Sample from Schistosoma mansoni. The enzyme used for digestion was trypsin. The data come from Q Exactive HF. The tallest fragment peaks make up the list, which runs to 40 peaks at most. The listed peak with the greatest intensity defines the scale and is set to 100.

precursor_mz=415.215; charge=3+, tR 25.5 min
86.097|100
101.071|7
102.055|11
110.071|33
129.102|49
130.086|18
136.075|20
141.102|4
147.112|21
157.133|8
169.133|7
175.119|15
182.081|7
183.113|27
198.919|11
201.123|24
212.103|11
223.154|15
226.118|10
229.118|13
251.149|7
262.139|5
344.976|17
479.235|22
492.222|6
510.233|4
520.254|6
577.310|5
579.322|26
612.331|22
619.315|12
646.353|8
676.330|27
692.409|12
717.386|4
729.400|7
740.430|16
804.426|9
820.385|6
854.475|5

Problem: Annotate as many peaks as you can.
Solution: 147.112 y1+ +K | 262.139 y2+ +D | 619.315 y5+ +PM[Oxidation]I | 676.330 y6+ +G | 804.426 y7+ +K | 229.118 b2+ +LD | 129.102 y1-H2O+ | 130.086 y1-NH3+ | 612.331 y6-CH4SO+ | 740.430 y7-CH4SO+ | 854.475 y8-CH4SO+ | 201.123 a2+ | 86.097 immonium L/I

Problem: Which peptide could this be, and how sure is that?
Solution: LDPNKGPM[Oxidation]IDK
P(correct): 99%